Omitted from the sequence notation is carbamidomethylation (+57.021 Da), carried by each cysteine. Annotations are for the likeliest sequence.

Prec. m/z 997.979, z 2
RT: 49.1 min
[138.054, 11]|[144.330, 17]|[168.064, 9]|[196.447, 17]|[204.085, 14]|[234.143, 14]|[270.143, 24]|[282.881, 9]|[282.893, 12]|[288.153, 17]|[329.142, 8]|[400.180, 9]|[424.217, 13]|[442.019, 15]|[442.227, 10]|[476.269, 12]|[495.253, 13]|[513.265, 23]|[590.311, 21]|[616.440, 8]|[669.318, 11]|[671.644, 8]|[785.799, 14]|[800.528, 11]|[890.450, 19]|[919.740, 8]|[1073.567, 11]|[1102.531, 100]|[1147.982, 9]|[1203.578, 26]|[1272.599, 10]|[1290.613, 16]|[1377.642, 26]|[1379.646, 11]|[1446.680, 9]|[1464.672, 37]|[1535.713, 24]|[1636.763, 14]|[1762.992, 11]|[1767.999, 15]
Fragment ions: y2 (234.143), b3-H2O (270.143), b3 (288.153), b5-H2O (442.227), y4 (476.269), b6-H2O (513.265), y5 (590.311), y8 (890.450), y10 (1102.531), y11 (1203.578), y12-H2O (1272.599), y12 (1290.613), y13 (1377.642), y14 (1464.672), y15 (1535.713), y16 (1636.763)
Best candidate: SSIATASSSTPDSNVNLESK (prob. 0.99)
PTMs: none
Monoisotopic mass: 1993.9440 Da
Bonds covered: 12 of 19
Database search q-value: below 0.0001
Source protein: Uncharacterized LOC115576412 (LOC115576412, A0A671WK44)
Location: 1049-1068
Taxon: Sparus aurata
Measured neutral mass: 1993.943 Da

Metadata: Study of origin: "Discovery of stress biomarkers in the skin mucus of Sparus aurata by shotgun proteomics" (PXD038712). The material is from Sparus aurata. Sample conditions: material: skin mucus; treatment: hypoxia. Proteolysis: trypsin. Mass spectrometer used: Q Exactive.